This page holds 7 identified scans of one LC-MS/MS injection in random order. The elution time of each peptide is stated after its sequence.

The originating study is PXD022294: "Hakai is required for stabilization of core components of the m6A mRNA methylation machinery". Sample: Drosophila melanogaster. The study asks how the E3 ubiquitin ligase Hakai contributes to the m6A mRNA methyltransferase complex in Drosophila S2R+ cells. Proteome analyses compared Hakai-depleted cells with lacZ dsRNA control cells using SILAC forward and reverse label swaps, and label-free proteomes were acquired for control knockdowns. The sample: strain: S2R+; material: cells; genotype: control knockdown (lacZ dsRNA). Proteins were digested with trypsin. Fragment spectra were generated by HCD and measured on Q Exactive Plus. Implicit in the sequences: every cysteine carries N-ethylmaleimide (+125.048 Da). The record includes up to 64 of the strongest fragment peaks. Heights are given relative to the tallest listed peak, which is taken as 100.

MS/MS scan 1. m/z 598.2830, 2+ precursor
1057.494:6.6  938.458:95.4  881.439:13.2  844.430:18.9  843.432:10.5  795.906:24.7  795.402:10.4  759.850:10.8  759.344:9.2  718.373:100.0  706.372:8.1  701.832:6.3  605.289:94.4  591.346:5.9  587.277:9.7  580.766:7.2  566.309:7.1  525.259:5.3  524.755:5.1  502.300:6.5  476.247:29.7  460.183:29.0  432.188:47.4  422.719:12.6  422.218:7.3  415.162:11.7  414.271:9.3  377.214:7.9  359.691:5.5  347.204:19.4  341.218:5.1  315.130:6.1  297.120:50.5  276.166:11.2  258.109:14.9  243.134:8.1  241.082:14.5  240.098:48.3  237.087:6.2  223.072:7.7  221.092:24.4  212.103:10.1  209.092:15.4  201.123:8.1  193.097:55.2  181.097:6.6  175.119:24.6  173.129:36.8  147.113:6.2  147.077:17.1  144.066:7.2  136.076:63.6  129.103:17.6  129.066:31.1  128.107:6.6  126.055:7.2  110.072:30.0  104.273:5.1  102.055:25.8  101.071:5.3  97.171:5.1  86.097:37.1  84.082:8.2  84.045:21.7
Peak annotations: imm. E-H2O (84.05), imm. L/I (86.10), imm. Q (101.07), a1 (102.06), imm. Y (136.08), y1 (175.12), int. GY-CO (193.10), int. GY (221.09), b2-H2O (240.10), b2-NH3 (241.08), int. IE (243.13), b2 (258.11), y2 (276.17), b3-H2O (297.12), b3 (315.13), y3 (347.20), y6++ (359.69), b4-H2O (460.18), y4 (476.25), y9-H2O++ (524.76), y9-H2O++ isotope (525.26), y5-H2O (587.28), y5 (605.29), y6 (718.37), y7 (881.44), y8 (938.46)
First choice: EQGYIEEATR
Estimated probability: 99%
RT (min): 65.6

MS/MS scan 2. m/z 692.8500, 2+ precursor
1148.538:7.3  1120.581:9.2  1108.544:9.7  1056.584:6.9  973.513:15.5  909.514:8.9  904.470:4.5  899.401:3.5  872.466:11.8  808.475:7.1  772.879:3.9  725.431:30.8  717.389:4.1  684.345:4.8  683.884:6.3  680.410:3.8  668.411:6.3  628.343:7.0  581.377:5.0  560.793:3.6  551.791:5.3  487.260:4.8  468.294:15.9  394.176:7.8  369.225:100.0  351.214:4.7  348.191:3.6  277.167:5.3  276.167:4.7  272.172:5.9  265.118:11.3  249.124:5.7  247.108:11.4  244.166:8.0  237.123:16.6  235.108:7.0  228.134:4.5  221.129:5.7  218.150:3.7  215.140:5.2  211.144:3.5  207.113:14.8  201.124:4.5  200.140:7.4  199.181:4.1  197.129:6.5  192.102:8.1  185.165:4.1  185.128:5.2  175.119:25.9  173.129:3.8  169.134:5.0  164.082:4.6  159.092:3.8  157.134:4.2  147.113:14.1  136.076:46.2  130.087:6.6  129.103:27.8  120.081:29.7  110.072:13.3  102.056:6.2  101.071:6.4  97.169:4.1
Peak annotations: imm. F (120.08), imm. Y (136.08), int. VP-CO (169.13), int. SI-CO (173.13), y1 (175.12), int. VP (197.13), int. SI (201.12), int. TF-CO (221.13), a2 (237.12), b2-H2O (247.11), int. TF (249.12), b2 (265.12), y2 (272.17), y3-H2O (351.21), y3 (369.23), b3-H2O (394.18), y4 (468.29), y9++ (487.26), y10-H2O++ (551.79), y10++ (560.79), y5 (581.38), y6 (668.41), y7 (725.43), y8 (872.47), b8-H2O (899.40), y9-CH4SO (909.51), y9 (973.51), y10-CH4SO (1056.58), y10 (1120.58)
First choice: YTFTM(ox)GSIVPPR
Estimated probability: 99%
RT (min): 124.0

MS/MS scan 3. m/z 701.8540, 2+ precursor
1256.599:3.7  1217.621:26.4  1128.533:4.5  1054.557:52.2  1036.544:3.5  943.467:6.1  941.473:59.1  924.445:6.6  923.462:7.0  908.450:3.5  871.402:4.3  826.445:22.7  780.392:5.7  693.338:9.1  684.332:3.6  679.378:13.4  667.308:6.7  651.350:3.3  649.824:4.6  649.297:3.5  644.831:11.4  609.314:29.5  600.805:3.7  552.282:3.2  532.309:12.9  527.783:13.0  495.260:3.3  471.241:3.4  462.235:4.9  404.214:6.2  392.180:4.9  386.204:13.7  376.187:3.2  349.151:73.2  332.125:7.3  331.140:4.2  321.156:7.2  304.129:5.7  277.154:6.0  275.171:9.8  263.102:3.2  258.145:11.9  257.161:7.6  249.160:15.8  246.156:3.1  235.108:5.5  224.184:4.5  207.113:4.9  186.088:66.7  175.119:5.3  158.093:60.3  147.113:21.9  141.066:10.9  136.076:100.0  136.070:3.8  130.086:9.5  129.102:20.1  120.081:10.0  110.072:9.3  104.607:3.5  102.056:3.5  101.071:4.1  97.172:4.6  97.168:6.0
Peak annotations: imm. Q (101.07), imm. E (102.06), imm. F (120.08), y1-H2O (129.10), y1-NH3 (130.09), imm. Y (136.08), y1 (147.11), a2 (158.09), b2 (186.09), int. AY-CO (207.11), int. AY (235.11), int. YL-CO (249.16), y2-H2O (257.16), y2-NH3 (258.15), int. DF (263.10), y2 (275.17), int. YL (277.15), a3 (321.16), b3-H2O (331.14), b3-NH3 (332.13), b3 (349.15), int. LDF (376.19), y3-H2O (386.20), int. YLD (392.18), y3 (404.21), b4 (462.24), y7++ (471.24), y8++ (527.78), y4 (532.31), int. FFKE (552.28), y9-NH3++ (600.81), y9++ (609.31), y10++ (644.83), y5 (679.38), p-NH3++ (693.34), y6 (826.45), b7 (871.40), y7-H2O (923.46), y7-NH3 (924.45), y7 (941.47), y8-H2O (1036.54), y8 (1054.56), b9 (1128.53), y9 (1217.62), b10 (1256.60)
First choice: NAYLDFFKEQK
Estimated probability: 99%
RT (min): 137.2

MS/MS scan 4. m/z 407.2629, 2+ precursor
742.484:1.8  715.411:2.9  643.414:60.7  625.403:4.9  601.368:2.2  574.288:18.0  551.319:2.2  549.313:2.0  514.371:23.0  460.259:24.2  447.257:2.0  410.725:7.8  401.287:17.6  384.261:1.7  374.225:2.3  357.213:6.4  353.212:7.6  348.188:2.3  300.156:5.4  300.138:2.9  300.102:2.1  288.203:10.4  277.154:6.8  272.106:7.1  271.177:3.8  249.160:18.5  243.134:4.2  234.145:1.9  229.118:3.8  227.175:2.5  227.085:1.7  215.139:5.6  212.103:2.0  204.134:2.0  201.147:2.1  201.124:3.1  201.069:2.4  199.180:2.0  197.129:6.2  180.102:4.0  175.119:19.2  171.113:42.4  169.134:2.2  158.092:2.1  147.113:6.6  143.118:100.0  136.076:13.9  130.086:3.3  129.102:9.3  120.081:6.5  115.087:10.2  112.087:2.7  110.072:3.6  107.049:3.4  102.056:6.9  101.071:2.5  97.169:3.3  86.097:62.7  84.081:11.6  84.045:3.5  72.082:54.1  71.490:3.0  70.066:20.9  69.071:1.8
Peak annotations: imm. V (72.08), imm. E-H2O (84.05), imm. L/I (86.10), imm. E (102.06), imm. R-NH3 (112.09), a2 (143.12), y1-NH3 (158.09), b2 (171.11), y1 (175.12), int. II-CO (199.18), int. VE-CO (201.12), int. EI-CO (215.14), int. II (227.18), int. VE (229.12), int. EI (243.13), y2-NH3 (271.18), y2 (288.20), b3 (300.16), y3-NH3 (384.26), y3 (401.29), y4 (514.37), y5-H2O (625.40), y5 (643.41), y6 (742.48)
First choice: AVEIILR
Estimated probability: 99%
RT (min): 106.2

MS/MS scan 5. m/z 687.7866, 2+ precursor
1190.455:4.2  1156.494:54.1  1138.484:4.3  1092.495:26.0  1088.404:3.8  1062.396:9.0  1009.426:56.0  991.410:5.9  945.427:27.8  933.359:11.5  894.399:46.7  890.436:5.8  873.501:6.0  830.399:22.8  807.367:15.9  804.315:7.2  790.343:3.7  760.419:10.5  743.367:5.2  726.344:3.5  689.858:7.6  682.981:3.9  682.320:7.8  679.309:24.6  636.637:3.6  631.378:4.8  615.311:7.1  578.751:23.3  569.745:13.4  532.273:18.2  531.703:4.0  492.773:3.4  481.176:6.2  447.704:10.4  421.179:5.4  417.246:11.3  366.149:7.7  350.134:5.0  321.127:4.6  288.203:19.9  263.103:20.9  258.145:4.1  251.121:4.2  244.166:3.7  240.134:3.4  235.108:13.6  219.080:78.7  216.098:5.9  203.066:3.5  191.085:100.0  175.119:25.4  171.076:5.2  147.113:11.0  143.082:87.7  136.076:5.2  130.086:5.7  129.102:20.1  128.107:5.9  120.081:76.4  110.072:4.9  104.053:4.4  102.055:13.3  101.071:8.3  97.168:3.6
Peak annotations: imm. Q (101.07), imm. E (102.06), imm. M (104.05), imm. F (120.08), y1 (175.12), a2 (191.09), int. DS (203.07), int. SQ (216.10), b2 (219.08), int. FD-CO (235.11), int. FD (263.10), y2 (288.20), int. FDS (350.13), b3 (366.15), y3 (417.25), y7++ (447.70), b4 (481.18), y4 (532.27), y9-H2O++ (569.75), y9++ (578.75), y5-CH4SO (615.31), y5 (679.31), y6-CH4SO (743.37), y6-NH3 (790.34), y6 (807.37), y7-CH4SO (830.40), y7 (894.40), y8-CH4SO (945.43), y8-H2O (991.41), y8 (1009.43), y9-CH4SO (1092.50), y9-H2O (1138.48), y9 (1156.49)
First choice: SMFDSQM(ox)DELR
Estimated probability: 99%
RT (min): 103.1

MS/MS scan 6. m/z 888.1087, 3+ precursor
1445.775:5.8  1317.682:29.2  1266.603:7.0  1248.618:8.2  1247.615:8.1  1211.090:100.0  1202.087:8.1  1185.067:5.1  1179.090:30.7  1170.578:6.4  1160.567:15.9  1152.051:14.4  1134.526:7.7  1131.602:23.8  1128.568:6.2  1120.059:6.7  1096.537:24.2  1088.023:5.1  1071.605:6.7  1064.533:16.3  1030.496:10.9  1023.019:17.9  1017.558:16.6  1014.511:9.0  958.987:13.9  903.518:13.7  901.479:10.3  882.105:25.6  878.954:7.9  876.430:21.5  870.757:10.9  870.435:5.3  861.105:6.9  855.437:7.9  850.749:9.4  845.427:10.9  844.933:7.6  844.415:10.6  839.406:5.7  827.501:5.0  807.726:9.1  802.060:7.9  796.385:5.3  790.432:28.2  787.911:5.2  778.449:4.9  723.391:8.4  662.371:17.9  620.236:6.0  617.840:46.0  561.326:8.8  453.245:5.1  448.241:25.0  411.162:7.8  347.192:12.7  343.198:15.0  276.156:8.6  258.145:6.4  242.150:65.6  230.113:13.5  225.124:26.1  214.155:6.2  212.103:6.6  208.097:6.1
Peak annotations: int. QT-H2O (212.10), a2 (214.16), b2-NH3 (225.12), int. QT (230.11), b2 (242.15), y2-H2O (258.15), y2 (276.16), b3 (343.20), y3 (347.19), y4 (448.24), b4-H2O (453.25), y5 (561.33), y6 (662.37), y12++ (723.39), y13++ (787.91), y7 (790.43), y20+++ (807.73), y14++ (844.93), p-H2O+++ (882.11), y15++ (901.48), y8 (903.52), y16++ (958.99), y17-NH3++ (1014.51), y9 (1017.56), y17++ (1023.02), y18-CH4SO++ (1064.53), y18-NH3++ (1088.02), y18++ (1096.54), y19-CH4SO++ (1128.57), y10 (1131.60), y19-NH3++ (1152.05), y19++ (1160.57), y20-CH4SO++ (1179.09), y20-H2O++ (1202.09), y20++ (1211.09), y21-NH3++ (1266.60), y11 (1317.68), y12 (1445.78)
First choice: IQTQM(ox)QDLNEKWNNLQTLTAEK
Estimated probability: 99%
RT (min): 141.5

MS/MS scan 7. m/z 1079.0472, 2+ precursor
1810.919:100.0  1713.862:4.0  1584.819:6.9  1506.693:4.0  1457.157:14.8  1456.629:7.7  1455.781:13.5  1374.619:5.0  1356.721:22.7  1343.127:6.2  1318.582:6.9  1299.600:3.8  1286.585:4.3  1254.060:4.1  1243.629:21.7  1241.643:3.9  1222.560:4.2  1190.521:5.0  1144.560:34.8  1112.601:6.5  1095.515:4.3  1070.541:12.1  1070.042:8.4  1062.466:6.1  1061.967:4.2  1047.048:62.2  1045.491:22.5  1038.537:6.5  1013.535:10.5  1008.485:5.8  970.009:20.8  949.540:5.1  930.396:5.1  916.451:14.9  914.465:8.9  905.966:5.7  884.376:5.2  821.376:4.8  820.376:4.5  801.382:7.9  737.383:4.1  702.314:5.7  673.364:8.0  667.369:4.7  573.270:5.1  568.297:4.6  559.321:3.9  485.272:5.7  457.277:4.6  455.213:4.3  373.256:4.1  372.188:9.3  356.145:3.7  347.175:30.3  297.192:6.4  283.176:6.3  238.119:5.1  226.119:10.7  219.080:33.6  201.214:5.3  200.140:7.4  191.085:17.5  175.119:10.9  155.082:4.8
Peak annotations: b2-CH4SO (155.08), y1 (175.12), a2 (191.09), int. AK (200.14), b2 (219.08), b3-CH4SO (283.18), int. AKP (297.19), b3 (347.18), int. PEE (356.15), y3 (373.26), int. PEEV (455.21), y4-NH3 (485.27), y5 (559.32), int. PEEVL (568.30), b5 (573.27), int. PEEVLV (667.37), y6 (673.36), b6 (702.31), b7-CH4SO (737.38), b7 (801.38), y16++ (905.97), b8 (914.47), y8 (916.45), b9-CH4SO (949.54), y17++ (970.01), b9 (1013.54), y9 (1045.49), p-CH4SO++ (1047.05), p-H2O++ (1070.04), p-NH3++ (1070.54), b10 (1112.60), y10 (1144.56), b11 (1241.64), y11 (1243.63), y12 (1356.72), y13 (1455.78), y14 (1584.82), y15 (1713.86), y16 (1810.92)
First choice: M(ox)AKPEEVLVVENENGEVVR
Estimated probability: 99%
RT (min): 112.3